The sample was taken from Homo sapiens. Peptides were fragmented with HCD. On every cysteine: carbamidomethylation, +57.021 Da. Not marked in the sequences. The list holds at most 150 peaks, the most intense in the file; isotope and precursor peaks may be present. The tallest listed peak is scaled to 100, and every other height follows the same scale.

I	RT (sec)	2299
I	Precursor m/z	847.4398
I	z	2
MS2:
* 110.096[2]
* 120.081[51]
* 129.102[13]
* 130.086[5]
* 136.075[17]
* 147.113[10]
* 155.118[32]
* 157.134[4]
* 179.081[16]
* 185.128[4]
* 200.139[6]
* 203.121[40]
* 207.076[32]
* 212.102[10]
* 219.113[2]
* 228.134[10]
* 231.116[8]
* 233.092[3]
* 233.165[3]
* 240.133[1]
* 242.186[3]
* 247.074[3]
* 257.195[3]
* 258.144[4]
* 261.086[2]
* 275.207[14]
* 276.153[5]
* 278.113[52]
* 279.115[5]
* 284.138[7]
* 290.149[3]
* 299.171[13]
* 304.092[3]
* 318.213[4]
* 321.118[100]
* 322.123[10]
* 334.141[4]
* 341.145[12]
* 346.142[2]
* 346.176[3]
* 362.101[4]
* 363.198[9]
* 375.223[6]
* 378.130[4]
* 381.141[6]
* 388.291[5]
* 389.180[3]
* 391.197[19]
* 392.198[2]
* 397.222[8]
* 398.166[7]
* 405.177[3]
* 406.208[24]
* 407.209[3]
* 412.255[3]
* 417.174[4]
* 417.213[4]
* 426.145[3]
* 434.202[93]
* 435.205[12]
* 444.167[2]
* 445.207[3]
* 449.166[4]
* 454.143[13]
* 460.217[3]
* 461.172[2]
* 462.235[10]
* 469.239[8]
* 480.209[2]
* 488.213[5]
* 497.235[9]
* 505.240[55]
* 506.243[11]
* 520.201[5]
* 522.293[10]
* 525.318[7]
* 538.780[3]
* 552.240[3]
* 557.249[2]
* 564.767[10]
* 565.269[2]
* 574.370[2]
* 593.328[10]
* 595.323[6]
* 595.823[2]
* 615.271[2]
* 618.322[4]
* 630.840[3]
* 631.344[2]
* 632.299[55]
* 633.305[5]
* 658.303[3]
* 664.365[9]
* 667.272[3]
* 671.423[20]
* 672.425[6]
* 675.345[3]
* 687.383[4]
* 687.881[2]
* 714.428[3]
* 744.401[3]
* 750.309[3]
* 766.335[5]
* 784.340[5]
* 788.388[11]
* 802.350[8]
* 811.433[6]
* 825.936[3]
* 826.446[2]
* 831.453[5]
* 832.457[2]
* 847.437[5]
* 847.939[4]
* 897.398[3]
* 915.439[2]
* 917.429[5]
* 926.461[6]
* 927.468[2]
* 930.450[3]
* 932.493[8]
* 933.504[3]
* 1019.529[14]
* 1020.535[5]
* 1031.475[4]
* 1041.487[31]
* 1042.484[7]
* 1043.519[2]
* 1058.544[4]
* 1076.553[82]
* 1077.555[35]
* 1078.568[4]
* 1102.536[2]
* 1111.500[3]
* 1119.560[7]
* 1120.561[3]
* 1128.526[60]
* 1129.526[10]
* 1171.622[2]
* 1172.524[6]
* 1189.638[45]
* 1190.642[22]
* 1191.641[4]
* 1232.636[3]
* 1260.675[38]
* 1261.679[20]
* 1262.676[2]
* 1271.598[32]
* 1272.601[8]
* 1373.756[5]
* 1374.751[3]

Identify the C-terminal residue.
K, lysine.

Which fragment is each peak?
147.11 = y1 +K; 275.21 = y2 +K; 388.29 = y3 +L; 574.37 = y4 +W; 671.42 = y5 +P; 831.45 = y6 +C; 932.49 = y7 +T; 1019.53 = y8 +S; 1076.55 = y9 +G; 538.78 = y9++; 1189.64 = y10 +I; 595.32 = y10++; 1260.68 = y11 +A; 630.84 = y11++; 1373.76 = y12 +L; 687.38 = y12++; 744.40 = y13++ +N; 207.08 = b1 +[Carbamyl]-Y; 321.12 = b2 +N; 434.20 = b3 +L; 505.24 = b4 +A; 618.32 = b5 +I; 675.35 = b6 +G; 129.10 = y1-H2O; 130.09 = y1-NH3; 257.20 = y2-H2O; 1058.54 = y9-H2O; 1171.62 = y10-H2O; 304.09 = b2-NH3; 417.17 = b3-NH3; 488.21 = b4-NH3; 179.08 = a1; 406.21 = a3; 847.44 = prec++; 157.13 = int LA-CO; 185.13 = int LA; 200.14 = int NL-CO; 228.13 = int NL; 240.13 = int IGS-H2O; 242.19 = int LK; 258.14 = int IGS; 284.14 = int PW; 299.17 = int NLA; 397.22 = int PWL; 412.26 = int NLAI; 444.17 = int CPW; 525.32 = int PWLK; 557.25 = int CPWL; 136.08 = imm(Y); 322.12 = b2 isotope; 407.21 = a3 isotope; 435.21 = b3 isotope; 506.24 = b4 isotope; 595.82 = y10++ isotope; 631.34 = y11++ isotope; 672.43 = y5 isotope; 687.88 = y12++ isotope; 832.46 = y6 isotope; 847.94 = prec++ isotope; 933.50 = y7 isotope; 1020.54 = y8 isotope; 1077.56 = y9 isotope; 1190.64 = y10 isotope; 1191.64 = y10 2nd isotope; 1261.68 = y11 isotope; 1262.68 = y11 2nd isotope; 1374.75 = y12 isotope

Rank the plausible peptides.
[Carbamyl]-YNLAIGSTCPWLKK
Assignment confidence: very strong

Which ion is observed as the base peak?
The peak at m/z 321.118 is b2: the first 2 residues (YN), charge 1+.